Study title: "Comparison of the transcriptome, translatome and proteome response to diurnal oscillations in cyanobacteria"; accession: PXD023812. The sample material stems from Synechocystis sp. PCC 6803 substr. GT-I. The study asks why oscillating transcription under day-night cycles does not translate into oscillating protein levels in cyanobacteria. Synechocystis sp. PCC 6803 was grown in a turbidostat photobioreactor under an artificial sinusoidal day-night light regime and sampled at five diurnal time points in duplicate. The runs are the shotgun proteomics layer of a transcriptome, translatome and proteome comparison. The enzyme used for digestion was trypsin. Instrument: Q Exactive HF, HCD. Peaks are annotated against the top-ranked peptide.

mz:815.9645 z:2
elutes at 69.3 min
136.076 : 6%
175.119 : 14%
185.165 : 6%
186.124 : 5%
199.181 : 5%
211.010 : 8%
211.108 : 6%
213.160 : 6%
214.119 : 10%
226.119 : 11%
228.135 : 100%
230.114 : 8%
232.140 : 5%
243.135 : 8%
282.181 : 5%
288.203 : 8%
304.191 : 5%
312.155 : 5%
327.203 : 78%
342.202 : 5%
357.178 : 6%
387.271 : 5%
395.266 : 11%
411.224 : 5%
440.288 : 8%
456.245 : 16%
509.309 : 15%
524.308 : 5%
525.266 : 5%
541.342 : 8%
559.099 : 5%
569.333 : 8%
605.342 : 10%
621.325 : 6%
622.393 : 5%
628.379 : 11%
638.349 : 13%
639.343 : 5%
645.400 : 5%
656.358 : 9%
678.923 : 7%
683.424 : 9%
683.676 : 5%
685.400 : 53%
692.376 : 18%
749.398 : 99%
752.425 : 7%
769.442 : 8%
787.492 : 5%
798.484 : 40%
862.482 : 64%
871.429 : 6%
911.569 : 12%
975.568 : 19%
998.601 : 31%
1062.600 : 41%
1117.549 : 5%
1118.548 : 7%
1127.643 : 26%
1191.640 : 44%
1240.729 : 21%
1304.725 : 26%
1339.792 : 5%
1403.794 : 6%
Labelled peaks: y(1) = 175.119, y(2) = 288.203, y(3) = 387.271, y(5) = 605.342, y(6) = 692.376, y(7) = 749.398, y(8) = 862.482, y(9) = 975.568, y(10) = 1062.600, y(11) = 1191.640, y(12) = 1304.725, y(13) = 1403.794, b(2) = 228.135, b(3) = 327.203, b(4) = 440.288, b(5) = 569.333, b(6) = 656.358, b(7) = 769.442, y(5)-CH4SO = 541.342, y(6)-CH4SO = 628.379, y(7)-CH4SO = 685.400, y(8)-CH4SO = 798.484, y(9)-CH4SO = 911.569, y(10)-CH4SO = 998.601, y(11)-CH4SO = 1127.643, y(12)-CH4SO = 1240.729, y(13)-CH4SO = 1339.792, b(2)-NH3 = 211.108, b(6)-H2O = 638.349, b(7)-NH3 = 752.425, int(VL-CO) = 185.165, int(NV-CO) = 186.124, int(VL) = 213.160, int(NV) = 214.119, int(LE) = 243.135, int(VLE) = 342.202, int(NVLE) = 456.245
Match: INVLESLLGSAM[+15.9949]VLR, 99%
Modifications: oxidation on M12; Formula: C71H127N19O22S; Error: +1.3 ppm; Matched intensity: 83%; Stretches of unproven order: I1-N2, A11-M12